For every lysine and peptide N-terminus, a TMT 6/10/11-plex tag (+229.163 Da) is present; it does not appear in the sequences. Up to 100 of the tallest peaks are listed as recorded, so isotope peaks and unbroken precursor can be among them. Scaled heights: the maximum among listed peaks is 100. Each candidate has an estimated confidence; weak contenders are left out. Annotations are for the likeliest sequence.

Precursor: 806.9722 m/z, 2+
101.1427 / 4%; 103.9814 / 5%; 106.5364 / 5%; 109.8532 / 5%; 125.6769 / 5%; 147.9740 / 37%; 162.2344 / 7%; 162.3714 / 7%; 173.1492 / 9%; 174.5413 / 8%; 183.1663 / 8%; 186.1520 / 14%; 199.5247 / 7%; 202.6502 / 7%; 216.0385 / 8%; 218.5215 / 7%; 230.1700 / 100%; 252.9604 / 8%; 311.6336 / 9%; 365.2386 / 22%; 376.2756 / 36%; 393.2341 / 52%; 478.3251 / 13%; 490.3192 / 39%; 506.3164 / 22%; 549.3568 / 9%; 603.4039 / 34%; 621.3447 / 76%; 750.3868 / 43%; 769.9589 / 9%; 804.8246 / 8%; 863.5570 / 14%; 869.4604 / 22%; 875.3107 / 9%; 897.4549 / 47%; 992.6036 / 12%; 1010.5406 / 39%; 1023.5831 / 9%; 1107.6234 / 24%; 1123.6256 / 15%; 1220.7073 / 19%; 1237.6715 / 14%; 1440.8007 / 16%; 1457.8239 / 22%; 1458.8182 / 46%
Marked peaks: 376.28: y1, 490.32: y2, 603.40: y3, 863.56: y5, 992.60: y6, 1107.62: y7, 1220.71: y8, 393.23: b1, 506.32: b2, 621.34: b3, 750.39: b4, 897.45: b5, 1010.54: b6, 1123.63: b7, 1237.67: b8, 365.24: a1, 478.33: a2, 869.46: a5, 230.17: tag ion
Sequence: YLDEFLLNK
Confidence: 99%
Precursor error: +1.3 ppm; Share of listed intensity explained: 69%; Backbone bonds with an ion: 8 of 8; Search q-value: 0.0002; Measured neutral mass: 1611.930 Da

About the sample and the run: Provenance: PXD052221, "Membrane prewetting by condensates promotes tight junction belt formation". Species of origin: Canis lupus familiaris. Time-resolved APEX2 proximity proteomics of ZO-1 in MDCK-II cells after a calcium switch, to follow how tight junction composition changes during belt assembly. Samples are compared with the calcium-depleted state (time zero) using TMT10plex labelling. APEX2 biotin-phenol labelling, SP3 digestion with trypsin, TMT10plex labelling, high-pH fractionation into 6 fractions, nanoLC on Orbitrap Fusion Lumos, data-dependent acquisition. Sample details: strain: MDCK-II. Digestion: trypsin. MS used: Orbitrap Fusion Lumos.